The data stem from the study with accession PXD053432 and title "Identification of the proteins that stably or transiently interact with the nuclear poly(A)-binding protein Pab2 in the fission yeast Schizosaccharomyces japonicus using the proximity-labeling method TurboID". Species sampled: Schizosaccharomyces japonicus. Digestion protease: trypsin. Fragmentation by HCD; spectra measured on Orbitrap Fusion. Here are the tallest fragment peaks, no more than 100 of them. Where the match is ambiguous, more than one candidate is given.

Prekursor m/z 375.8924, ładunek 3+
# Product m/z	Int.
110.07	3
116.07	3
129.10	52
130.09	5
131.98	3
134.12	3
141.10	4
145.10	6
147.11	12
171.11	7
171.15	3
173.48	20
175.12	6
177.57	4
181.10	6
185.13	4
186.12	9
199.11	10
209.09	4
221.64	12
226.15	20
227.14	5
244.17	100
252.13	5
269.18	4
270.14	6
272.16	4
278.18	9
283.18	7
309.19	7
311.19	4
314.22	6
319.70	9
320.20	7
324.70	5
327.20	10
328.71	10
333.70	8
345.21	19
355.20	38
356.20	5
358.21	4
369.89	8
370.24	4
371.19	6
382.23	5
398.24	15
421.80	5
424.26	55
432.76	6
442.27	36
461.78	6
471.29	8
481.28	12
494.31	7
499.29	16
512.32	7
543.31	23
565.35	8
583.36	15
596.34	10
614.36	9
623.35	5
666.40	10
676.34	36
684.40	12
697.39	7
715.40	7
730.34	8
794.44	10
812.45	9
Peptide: GKKPTATPTPK [0.99]
Modifications: none
Molecular formula: C50H88N14O15
Theoretical neutral mass: 1124.6554 Da
Error: +0.0 ppm
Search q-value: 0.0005
Measured neutral mass: 1124.655 Da
Residues whose order the peaks leave open: G1-K2
Annotation: 129.10: y1-H2O, 130.09: y1-NH3, 147.11: y1, 171.11: PT-CO internal, 181.10: PT-H2O internal, 186.12: b2, 199.11: PT internal, 221.64: y4^2, 226.15: y2-H2O, 227.14: y2-NH3, 244.17: y2, 252.13: PTA-H2O internal, 270.14: PTA internal, 272.16: y5^2, 283.18: b6-H2O^2, 314.22: b3, 327.20: y3-H2O, 333.70: b7-H2O^2, 345.21: y3, 369.89: parent-H2O^3, 371.19: PTAT internal, 382.23: b8-H2O^2, 398.24: KPTA internal, 424.26: y4-H2O, 442.27: y4, 481.28: b10-H2O^2, 494.31: b5-H2O, 512.32: b5, 543.31: y5, 565.35: b6-H2O, 583.36: b6, 596.34: y6-H2O, 614.36: y6, 666.40: b7-H2O, 684.40: b7, 697.39: y7-H2O, 715.40: y7, 794.44: y8-H2O, 812.45: y8